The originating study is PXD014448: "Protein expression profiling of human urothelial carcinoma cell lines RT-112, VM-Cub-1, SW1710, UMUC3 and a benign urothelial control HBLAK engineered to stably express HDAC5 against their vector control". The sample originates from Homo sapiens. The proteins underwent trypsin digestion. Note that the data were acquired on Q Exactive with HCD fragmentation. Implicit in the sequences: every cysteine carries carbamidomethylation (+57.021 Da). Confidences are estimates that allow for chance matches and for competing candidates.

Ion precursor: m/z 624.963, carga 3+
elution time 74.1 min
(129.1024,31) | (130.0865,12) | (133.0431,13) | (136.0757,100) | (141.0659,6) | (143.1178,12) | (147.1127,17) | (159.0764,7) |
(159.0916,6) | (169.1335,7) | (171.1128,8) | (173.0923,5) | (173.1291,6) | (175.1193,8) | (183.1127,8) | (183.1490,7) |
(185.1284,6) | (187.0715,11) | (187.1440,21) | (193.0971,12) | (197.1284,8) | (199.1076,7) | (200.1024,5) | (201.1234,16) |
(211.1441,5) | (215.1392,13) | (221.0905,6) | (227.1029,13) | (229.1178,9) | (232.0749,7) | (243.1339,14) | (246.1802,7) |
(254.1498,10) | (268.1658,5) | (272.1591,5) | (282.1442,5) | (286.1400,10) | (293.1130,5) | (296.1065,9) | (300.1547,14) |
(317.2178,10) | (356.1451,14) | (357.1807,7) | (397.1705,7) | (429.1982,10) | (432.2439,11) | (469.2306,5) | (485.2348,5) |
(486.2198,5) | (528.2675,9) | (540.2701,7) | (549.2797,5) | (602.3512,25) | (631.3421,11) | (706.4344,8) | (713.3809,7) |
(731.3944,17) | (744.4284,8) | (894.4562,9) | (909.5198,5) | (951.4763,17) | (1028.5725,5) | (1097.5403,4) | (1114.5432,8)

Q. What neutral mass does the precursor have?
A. By the relation M = (m/z − 1.00728) × 3, M is 1871.867 Da.

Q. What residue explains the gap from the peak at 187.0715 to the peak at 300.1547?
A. Observed 113.0832, residue mass 113.0841, matched to leucine or isoleucine (L/I).

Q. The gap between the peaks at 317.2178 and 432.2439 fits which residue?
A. It works out to 115.0261, which fits aspartate (D) (residue mass 115.0269).

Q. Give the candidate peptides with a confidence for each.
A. ADIEVACYGYEGIDAVK
Confidence in the match: 99%

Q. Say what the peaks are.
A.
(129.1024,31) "y_1-18" | (130.0865,12) "y_1-17" | (133.0431,13) "imm. C(cam)" | (136.0757,100) "imm. Y" | (141.0659,6) "?" | (143.1178,12) "int VA-28" | (147.1127,17) "y_1" | (159.0764,7) "a_2" |
(159.0916,6) "?" | (169.1335,7) "?" | (171.1128,8) "int VA" | (173.0923,5) "?" | (173.1291,6) "?" | (175.1193,8) "?" | (183.1127,8) "?" | (183.1490,7) "?" |
(185.1284,6) "?" | (187.0715,11) "b_2" | (187.1440,21) "?" | (193.0971,12) "int YG-28" | (197.1284,8) "?" | (199.1076,7) "?" | (200.1024,5) "?" | (201.1234,16) "int DI-28" |
(211.1441,5) "?" | (215.1392,13) "int IE-28" | (221.0905,6) "int YG" | (227.1029,13) "?" | (229.1178,9) "int DI" | (232.0749,7) "int AC" | (243.1339,14) "int IE" | (246.1802,7) "y_2" |
(254.1498,10) "?" | (268.1658,5) "?" | (272.1591,5) "a_3" | (282.1442,5) "b_3-18" | (286.1400,10) "int GID" | (293.1130,5) "int YE" | (296.1065,9) "?" | (300.1547,14) "b_3" |
(317.2178,10) "y_3" | (356.1451,14) "?" | (357.1807,7) "?" | (397.1705,7) "?" | (429.1982,10) "b_4" | (432.2439,11) "y_4" | (469.2306,5) "?" | (485.2348,5) "?" |
(486.2198,5) "?" | (528.2675,9) "b_5" | (540.2701,7) "?" | (549.2797,5) "?" | (602.3512,25) "y_6" | (631.3421,11) "?" | (706.4344,8) "?" | (713.3809,7) "y_7-18" |
(731.3944,17) "y_7" | (744.4284,8) "?" | (894.4562,9) "y_8" | (909.5198,5) "?" | (951.4763,17) "y_9" | (1028.5725,5) "?" | (1097.5403,4) "?" | (1114.5432,8) "y_10"

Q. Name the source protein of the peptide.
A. Eukaryotic translation initiation factor 2 subunit 1 (EIF2S1, P05198), residues 193 to 209.

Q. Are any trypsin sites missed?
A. None present.

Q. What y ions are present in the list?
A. y1, y2, y3, y4, y6, y7, y8, y9 and y10.